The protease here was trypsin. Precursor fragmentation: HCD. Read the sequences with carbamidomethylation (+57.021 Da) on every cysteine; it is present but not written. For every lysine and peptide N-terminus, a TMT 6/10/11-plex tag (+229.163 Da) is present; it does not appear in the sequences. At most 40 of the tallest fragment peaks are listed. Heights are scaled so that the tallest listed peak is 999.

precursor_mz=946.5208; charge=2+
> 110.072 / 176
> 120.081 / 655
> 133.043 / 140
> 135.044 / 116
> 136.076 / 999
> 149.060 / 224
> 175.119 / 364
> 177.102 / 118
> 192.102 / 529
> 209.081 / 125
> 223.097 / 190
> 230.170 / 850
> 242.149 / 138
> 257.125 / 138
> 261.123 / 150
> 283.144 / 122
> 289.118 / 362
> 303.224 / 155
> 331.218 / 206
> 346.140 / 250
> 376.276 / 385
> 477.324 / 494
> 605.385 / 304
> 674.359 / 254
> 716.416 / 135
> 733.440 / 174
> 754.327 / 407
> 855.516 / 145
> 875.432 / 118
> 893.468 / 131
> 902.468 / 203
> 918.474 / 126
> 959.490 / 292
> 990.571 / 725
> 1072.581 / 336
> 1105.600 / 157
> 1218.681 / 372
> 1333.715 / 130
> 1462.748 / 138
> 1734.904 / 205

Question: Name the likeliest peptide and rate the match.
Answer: TVEDLDGLIQQIYR
Confidence in the match: 0.99
Also possible: none

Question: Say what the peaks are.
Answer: 175.12: y1, 990.57: y8, 1105.60: y9, 1218.68: y10, 1333.72: y11, 1462.75: y12, 331.22: b1, 674.36: b4, 902.47: b6, 959.49: b7, 1072.58: b8, 303.22: a1, 136.08: immonium Y, 230.17: cleaved tag

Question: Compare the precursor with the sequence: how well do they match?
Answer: m/z calculated: 946.5200. Resulting error: +0.9 ppm.

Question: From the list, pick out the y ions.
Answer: y1, y8, y9, y10, y11 and y12.